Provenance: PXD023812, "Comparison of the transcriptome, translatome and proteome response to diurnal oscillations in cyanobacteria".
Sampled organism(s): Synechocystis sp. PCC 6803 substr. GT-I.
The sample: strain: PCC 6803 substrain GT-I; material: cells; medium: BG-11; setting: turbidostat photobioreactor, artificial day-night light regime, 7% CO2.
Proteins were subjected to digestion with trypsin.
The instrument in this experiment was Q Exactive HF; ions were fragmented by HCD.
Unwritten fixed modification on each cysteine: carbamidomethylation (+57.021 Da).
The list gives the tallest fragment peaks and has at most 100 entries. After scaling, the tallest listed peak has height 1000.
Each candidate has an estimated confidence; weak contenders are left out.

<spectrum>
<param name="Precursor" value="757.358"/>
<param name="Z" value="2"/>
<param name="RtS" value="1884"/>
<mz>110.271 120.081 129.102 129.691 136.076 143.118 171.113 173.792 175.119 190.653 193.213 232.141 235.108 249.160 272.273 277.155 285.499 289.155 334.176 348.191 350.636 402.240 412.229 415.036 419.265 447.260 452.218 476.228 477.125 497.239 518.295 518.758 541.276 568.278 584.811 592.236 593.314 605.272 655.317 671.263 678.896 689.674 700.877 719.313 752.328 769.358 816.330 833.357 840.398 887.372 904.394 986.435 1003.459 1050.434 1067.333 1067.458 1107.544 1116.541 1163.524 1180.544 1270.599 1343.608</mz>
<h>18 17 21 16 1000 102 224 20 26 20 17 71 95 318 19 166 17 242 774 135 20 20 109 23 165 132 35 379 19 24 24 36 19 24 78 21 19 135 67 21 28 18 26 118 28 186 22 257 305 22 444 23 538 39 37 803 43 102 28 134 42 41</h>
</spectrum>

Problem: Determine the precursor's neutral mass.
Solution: Subtract 1.00728 from the m/z and multiply the result by 2: 1512.701 Da.

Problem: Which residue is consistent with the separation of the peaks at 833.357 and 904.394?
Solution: It works out to 71.037, which fits alanine (A) (residue mass 71.037).

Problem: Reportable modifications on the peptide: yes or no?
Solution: Modified: yes (oxidation on M11).

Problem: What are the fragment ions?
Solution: 136.076 is immonium Y, 1067.458 is y9, 334.176 is b3, 1003.459 is y9-CH4SO, 904.394 is y8, 476.228 is y4, 249.160 is int. YI-CO, 840.398 is y8-CH4SO, 833.357 is y7, 171.113 is b2, 769.358 is y7-CH4SO, 277.155 is int. YI, 419.265 is a4, 605.272 is y5, 348.191 is int. AYI, 1180.544 is y10, 447.260 is b4, 719.313 is y6, 412.229 is y4-CH4SO, 1116.541 is y10-CH4SO, 143.118 is a2, 235.108 is int. AY, 232.141 is y2, 655.317 is y6-CH4SO, 1343.608 is y11, 1050.434 is y9-NH3, 1163.524 is y10-NH3, 175.119 is y1, 887.372 is y8-NH3, 816.330 is y7-NH3, 541.276 is y5-CH4SO

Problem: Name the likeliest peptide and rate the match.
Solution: VAYIYANNEPM(ox)GR
Reliability: very high

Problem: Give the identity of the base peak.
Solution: The peak at m/z 136.076 is immonium Y: the immonium ion of tyrosine.

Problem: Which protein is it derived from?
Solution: Slr0645 protein (slr0645, Q55727), residues 76 to 88.